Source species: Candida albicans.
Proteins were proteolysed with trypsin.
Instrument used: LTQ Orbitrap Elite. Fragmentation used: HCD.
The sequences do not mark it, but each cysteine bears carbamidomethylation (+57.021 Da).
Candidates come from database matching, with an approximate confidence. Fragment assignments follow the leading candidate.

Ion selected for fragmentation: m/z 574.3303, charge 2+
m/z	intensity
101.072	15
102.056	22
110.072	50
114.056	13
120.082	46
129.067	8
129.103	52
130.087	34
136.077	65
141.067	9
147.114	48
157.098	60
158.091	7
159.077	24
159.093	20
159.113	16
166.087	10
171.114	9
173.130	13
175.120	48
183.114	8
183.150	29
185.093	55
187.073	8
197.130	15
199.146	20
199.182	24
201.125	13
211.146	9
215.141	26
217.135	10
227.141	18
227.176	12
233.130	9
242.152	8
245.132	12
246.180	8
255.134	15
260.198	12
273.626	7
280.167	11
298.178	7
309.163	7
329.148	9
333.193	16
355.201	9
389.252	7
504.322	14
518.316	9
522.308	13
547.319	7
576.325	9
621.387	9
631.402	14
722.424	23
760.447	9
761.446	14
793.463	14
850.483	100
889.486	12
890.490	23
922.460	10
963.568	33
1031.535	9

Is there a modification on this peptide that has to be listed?
None to report.

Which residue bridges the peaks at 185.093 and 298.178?
The observed gap, 113.085, agrees with the residue mass of leucine or isoleucine (L/I), 113.084.

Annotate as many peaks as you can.
136.08 imm. Y, 157.10 a2+, 158.09 y1-NH3+, 175.12 y1+, 185.09 b2+, 242.15 int. IGA, 280.17 b3-H2O+, 298.18 b3+, 355.20 b4+, 522.31 y4+, 722.42 y6+, 793.46 y7+, 850.48 y8+, 963.57 y9+

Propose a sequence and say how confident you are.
{"SPIGATVYLAR": 0.99}

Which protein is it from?
Aminomethyltransferase (GCV1, A0A1D8PPW9), residues 193 to 203.

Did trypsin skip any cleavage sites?
No missed cleavages.